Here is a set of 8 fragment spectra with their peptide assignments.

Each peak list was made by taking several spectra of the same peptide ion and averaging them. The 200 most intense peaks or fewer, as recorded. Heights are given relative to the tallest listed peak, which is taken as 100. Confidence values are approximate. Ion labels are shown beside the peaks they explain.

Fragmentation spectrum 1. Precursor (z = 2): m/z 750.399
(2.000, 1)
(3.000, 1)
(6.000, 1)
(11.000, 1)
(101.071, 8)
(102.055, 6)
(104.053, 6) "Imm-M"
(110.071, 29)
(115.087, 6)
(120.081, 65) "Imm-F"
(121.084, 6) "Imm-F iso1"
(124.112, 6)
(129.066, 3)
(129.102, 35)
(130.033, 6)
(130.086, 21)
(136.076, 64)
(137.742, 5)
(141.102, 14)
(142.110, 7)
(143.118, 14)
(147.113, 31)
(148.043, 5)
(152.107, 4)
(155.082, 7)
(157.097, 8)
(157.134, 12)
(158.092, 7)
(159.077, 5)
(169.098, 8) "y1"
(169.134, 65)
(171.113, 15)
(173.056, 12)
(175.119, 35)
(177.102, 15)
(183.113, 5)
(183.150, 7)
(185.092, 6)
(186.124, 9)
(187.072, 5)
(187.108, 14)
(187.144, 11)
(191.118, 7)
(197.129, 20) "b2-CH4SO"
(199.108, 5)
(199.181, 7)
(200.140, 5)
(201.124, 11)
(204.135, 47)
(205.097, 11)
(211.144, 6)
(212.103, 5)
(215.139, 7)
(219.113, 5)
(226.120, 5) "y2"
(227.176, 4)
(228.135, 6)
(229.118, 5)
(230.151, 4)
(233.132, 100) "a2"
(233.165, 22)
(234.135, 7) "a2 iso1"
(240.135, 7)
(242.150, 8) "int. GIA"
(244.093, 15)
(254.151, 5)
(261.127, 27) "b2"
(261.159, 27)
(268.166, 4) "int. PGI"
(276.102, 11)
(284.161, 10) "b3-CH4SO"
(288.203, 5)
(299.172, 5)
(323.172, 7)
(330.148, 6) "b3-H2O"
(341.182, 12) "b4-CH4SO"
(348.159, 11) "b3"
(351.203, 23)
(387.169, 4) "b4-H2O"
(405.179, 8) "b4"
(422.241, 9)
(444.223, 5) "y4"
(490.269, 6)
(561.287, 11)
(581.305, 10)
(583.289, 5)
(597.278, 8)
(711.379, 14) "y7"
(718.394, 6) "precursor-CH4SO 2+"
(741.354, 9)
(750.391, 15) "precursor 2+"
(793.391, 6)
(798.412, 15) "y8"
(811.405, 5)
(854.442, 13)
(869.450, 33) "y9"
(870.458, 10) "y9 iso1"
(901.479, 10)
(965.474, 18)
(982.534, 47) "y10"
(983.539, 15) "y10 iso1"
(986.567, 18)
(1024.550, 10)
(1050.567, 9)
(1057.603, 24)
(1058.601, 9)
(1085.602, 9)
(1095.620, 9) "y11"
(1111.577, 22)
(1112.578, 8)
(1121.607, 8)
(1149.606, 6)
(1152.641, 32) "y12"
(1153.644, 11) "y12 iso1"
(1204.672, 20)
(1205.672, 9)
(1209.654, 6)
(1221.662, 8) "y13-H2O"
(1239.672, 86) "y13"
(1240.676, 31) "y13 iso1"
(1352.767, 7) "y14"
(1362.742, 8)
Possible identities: {"M(ox)ISGILASPGIAFGK, carrying a sodium ion in place of a proton (+21.982 Da) at an undetermined site": 0.99}

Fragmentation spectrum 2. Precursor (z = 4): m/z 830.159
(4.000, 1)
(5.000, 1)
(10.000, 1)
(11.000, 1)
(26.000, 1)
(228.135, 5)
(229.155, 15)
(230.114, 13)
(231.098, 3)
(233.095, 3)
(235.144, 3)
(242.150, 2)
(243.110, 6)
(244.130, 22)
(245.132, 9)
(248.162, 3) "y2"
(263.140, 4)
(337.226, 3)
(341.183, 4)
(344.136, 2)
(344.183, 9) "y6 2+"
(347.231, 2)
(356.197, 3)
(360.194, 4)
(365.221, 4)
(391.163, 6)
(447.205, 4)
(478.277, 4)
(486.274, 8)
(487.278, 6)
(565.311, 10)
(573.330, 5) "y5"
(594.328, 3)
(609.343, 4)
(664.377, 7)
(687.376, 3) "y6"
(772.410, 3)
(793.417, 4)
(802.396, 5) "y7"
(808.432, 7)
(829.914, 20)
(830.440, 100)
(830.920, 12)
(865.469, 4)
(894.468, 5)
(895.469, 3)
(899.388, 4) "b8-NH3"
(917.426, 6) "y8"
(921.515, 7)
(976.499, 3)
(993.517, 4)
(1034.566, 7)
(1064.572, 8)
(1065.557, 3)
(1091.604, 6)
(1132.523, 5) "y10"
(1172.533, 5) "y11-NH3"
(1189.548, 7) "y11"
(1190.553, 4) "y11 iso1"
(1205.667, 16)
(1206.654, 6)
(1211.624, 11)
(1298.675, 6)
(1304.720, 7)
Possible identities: {"LMAENGNWLVEVKPWYVVGNTDDNPDITK": 0.90}
Bond coverage: 7 of 28 | Order not shown by the fragments: L1-V18, N20-T21, P25-I27, T28-K29

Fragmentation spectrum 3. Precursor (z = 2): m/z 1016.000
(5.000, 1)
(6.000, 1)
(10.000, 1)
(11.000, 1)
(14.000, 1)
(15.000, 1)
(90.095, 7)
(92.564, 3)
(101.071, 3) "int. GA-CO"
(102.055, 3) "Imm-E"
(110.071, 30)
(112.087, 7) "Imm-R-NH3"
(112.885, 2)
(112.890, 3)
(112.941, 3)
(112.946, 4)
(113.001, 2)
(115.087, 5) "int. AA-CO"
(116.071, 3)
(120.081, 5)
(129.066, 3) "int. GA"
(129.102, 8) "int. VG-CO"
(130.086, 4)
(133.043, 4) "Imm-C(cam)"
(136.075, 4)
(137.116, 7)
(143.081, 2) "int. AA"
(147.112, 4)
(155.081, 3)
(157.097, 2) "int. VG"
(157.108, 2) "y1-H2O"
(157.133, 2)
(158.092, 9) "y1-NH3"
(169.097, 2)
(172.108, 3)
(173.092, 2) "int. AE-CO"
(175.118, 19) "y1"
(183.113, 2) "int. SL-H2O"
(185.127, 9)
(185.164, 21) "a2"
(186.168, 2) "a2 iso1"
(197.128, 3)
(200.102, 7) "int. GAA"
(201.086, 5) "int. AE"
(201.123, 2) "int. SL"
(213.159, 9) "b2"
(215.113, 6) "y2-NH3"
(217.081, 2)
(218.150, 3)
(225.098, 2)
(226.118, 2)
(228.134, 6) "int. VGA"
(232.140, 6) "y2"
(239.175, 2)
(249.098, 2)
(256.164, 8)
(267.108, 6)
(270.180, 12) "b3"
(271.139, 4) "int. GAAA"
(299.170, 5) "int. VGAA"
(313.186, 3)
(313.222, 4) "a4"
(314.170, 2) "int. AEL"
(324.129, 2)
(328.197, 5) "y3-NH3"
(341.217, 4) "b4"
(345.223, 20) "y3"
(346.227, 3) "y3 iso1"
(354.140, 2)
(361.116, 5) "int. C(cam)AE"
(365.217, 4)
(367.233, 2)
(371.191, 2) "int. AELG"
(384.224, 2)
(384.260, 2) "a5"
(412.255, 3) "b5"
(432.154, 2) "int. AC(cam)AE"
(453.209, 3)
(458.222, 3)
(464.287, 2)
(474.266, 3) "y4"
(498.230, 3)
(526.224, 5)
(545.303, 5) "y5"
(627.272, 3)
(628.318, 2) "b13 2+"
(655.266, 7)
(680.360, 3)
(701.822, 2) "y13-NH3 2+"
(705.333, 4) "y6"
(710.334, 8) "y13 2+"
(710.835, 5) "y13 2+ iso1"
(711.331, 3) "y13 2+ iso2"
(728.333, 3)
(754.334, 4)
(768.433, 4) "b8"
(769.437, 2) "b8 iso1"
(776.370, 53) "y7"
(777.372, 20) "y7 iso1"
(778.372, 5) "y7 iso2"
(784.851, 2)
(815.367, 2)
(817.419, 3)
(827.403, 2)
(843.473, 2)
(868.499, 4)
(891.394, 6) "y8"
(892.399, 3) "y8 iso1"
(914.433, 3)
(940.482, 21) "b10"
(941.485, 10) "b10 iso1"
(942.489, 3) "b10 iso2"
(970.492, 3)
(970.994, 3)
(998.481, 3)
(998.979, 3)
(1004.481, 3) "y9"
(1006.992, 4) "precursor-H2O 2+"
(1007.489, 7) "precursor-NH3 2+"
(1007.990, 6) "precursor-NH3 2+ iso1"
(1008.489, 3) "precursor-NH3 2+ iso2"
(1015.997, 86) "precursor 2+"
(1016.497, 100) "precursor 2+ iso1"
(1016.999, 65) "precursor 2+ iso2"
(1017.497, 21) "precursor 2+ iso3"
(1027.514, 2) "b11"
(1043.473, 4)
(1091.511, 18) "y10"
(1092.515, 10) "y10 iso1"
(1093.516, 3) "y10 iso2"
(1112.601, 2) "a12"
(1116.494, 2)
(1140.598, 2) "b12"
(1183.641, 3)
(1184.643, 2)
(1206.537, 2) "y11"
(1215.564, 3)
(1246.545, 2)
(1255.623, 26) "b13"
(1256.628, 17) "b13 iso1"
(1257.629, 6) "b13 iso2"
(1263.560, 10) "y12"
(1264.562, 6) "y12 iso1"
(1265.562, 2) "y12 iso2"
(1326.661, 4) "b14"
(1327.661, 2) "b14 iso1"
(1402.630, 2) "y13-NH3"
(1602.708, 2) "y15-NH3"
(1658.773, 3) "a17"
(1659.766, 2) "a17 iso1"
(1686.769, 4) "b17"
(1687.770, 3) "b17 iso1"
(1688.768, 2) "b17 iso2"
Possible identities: {"LVGAAAERGDSLDAC(cam)AELGR": 0.99}
Bond coverage: 17 of 19 | Order not shown by the fragments: L1-V2, A6-E7

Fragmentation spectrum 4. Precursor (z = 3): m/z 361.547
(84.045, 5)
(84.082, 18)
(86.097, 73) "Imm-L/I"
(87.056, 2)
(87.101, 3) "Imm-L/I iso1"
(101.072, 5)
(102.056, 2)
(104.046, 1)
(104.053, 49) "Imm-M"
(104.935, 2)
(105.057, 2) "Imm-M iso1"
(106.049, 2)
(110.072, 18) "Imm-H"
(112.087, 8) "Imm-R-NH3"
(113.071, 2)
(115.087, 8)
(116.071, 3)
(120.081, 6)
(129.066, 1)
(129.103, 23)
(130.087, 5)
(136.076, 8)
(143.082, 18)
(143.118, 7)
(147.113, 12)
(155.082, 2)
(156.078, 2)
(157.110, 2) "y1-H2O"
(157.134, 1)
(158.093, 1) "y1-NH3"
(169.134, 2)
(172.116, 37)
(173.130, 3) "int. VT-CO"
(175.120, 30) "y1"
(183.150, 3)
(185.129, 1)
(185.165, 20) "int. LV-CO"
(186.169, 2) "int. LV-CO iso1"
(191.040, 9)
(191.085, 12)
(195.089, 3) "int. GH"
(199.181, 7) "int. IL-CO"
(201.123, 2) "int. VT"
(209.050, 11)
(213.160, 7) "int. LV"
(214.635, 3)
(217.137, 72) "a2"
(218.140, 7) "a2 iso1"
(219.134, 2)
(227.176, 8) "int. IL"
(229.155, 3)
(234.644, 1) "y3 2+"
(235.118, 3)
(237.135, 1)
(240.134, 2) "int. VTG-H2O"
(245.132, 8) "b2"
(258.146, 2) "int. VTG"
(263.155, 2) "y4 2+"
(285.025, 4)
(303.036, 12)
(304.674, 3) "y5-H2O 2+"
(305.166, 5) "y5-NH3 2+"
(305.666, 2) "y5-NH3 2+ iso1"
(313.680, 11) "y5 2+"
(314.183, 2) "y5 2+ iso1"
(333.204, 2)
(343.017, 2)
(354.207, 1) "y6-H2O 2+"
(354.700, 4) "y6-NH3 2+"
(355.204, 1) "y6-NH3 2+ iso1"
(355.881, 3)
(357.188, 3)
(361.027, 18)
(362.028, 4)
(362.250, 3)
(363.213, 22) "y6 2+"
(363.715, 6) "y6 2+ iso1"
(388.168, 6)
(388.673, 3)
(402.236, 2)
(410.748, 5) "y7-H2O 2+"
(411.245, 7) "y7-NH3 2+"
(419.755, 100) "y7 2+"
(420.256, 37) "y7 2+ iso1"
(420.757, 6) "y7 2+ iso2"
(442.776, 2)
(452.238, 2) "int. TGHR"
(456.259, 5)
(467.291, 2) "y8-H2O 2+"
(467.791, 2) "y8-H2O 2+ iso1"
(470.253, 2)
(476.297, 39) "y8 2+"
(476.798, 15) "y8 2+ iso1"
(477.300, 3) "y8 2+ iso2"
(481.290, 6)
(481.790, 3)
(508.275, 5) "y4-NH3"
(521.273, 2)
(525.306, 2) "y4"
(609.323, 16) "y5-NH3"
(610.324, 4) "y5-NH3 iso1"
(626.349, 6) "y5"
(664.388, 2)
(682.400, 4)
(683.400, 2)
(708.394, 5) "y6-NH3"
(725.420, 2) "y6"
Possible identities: {"MILVTGHRR": 0.99}
Bond coverage: 7 of 8 | Order not shown by the fragments: H7-R8

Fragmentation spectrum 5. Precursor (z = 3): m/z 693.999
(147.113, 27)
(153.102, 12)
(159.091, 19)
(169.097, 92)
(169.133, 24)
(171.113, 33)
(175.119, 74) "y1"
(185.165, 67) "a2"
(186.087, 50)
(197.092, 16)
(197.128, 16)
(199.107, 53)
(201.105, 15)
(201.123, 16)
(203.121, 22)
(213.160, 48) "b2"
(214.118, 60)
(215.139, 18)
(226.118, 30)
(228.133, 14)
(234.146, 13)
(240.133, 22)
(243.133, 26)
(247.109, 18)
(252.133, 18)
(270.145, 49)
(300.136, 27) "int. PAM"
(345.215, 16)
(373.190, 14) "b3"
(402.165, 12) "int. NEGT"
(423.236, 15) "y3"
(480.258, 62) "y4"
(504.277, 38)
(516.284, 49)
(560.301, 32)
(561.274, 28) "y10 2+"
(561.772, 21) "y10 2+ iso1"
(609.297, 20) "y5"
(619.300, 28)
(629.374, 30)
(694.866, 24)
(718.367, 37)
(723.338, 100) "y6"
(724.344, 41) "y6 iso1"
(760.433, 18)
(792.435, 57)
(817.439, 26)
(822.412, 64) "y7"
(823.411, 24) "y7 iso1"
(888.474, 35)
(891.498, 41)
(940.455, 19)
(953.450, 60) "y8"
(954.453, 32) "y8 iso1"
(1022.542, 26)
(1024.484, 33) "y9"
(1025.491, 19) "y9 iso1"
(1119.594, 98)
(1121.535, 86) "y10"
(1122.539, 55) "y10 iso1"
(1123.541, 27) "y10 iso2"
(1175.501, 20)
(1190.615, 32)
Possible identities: {"LVC(cam)ATN(deam)ADLPAMVNEGTFR": 0.99}
Bond coverage: 11 of 18 | Order not shown by the fragments: L1-V2, A4-L9, T17-F18

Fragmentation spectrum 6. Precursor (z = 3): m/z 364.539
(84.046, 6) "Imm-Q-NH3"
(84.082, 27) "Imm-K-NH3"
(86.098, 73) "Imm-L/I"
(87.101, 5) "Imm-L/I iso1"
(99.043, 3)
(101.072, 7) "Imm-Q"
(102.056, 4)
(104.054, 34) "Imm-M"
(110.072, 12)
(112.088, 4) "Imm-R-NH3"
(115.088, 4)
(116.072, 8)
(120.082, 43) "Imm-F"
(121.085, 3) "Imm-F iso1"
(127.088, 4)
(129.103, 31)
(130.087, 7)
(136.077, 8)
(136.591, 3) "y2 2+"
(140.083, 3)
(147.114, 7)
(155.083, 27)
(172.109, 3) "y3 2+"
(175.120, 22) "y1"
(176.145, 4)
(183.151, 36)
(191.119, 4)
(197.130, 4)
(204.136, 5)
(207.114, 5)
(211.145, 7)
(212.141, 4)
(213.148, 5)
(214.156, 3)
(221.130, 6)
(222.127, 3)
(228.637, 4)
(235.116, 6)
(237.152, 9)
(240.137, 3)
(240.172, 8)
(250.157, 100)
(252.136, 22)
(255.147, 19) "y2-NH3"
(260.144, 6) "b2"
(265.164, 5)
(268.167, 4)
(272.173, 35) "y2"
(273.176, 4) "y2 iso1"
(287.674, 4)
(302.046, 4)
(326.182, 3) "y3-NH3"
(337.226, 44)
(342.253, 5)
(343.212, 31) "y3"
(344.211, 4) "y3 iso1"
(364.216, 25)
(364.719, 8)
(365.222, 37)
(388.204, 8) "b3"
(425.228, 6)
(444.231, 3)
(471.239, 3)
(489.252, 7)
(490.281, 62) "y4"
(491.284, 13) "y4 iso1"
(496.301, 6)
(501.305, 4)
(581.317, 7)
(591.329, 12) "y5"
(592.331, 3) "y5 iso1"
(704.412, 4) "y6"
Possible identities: {"MKQITFAPR": 0.99}
Bond coverage: 7 of 8 | Order not shown by the fragments: M1-K2

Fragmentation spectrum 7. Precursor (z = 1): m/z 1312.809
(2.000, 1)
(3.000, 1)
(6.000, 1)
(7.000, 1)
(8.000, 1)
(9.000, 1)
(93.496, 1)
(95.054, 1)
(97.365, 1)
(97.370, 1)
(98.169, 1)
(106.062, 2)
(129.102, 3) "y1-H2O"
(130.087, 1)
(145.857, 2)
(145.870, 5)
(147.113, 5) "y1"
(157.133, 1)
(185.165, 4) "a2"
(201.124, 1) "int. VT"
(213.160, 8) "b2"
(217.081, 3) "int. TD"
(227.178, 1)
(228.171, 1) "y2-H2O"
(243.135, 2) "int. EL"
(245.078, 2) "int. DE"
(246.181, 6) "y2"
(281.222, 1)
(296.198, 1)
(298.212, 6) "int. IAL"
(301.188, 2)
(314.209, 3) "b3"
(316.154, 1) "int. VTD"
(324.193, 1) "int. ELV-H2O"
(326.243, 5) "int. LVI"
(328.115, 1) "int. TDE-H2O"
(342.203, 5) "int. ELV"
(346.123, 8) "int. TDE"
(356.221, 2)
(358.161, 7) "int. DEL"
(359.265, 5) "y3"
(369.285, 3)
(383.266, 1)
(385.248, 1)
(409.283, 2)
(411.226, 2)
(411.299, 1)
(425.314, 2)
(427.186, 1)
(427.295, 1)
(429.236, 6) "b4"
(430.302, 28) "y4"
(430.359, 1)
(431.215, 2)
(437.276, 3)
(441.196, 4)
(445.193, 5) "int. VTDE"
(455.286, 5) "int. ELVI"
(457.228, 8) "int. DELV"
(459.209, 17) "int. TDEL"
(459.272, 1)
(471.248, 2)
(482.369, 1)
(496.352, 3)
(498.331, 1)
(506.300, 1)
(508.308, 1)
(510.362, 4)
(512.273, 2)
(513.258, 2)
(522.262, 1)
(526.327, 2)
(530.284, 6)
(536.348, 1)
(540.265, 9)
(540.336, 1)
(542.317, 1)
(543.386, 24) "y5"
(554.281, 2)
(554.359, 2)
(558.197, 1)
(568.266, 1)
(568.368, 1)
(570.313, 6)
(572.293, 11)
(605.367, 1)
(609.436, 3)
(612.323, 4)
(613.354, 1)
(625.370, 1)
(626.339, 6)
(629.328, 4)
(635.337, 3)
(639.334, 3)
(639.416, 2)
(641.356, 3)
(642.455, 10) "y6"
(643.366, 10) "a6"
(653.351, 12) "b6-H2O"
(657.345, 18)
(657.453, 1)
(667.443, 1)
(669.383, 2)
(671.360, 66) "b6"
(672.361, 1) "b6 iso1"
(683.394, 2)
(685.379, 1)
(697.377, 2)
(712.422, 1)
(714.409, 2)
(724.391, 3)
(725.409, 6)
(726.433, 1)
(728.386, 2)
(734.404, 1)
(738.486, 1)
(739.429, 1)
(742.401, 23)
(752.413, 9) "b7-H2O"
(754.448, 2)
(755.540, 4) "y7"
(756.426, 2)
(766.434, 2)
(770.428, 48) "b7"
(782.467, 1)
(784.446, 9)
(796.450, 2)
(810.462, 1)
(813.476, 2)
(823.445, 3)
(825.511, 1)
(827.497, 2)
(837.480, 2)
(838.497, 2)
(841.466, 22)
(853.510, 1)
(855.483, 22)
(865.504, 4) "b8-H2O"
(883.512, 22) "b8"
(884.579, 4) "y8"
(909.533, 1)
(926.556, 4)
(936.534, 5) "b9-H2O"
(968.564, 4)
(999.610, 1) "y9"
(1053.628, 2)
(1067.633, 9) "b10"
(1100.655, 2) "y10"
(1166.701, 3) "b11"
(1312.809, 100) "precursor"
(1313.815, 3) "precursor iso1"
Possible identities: {"LVTDELVIALVK": 0.99}
Bond coverage: 10 of 11 | Order not shown by the fragments: L1-V2

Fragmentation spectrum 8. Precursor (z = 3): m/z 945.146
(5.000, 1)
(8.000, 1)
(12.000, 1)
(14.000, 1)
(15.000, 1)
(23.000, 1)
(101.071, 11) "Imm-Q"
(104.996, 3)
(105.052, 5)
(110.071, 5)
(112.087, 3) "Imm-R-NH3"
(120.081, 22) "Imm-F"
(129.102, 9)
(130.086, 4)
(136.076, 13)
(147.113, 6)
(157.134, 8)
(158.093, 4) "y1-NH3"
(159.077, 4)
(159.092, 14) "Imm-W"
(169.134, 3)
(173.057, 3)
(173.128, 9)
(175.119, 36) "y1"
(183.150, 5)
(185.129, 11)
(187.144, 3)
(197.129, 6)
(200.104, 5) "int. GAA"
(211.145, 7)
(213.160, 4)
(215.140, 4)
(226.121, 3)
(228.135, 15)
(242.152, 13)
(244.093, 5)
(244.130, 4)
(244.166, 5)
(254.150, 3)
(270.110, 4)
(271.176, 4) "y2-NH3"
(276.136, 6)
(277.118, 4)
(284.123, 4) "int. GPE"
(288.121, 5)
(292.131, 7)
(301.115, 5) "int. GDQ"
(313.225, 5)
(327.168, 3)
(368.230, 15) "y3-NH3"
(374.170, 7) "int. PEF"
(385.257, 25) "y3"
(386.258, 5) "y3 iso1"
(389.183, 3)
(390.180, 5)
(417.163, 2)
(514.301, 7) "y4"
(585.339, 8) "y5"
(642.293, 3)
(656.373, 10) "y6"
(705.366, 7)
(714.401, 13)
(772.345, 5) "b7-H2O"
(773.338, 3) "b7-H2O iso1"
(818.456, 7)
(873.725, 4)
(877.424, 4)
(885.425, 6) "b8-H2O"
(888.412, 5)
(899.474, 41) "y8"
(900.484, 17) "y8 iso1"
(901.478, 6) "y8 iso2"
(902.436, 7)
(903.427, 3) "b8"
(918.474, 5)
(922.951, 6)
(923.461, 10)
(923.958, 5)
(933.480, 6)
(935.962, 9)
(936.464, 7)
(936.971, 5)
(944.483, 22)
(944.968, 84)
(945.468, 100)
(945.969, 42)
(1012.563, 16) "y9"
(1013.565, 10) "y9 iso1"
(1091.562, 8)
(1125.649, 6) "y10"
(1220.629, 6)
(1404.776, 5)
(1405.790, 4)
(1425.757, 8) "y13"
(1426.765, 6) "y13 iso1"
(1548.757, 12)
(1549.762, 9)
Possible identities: {"LN(deam)MGPEFLSAFTVGDQLLWGAAEPLR": 0.90}
Bond coverage: 10 of 25 | Order not shown by the fragments: L1-L8, S9-V13, G14-Q16, W19-G20, P24-L25

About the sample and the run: Origin (species): Escherichia coli. Dissociation method: HCD.